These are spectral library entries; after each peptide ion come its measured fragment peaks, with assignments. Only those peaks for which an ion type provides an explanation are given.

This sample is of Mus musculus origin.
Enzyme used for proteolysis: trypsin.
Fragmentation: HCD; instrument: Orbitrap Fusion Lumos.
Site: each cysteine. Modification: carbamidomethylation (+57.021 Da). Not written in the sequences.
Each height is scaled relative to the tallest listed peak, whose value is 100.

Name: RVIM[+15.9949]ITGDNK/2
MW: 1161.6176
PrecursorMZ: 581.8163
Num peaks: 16
129.102 43 y1-H2O
130.086 9 y1-NH3
147.113 14 y1
244.129 13 y2-NH3
261.155 56 y2
341.266 8 a3
369.259 9 b3
433.202 10 y4
534.254 9 y5
549.815 100 prec-CH4SO++
573.309 23 prec-NH3++
601.387 7 a5
629.382 10 b5
730.426 11 b6
838.479 35 b8-CH4SO
902.472 50 b8
Match confidence: very strong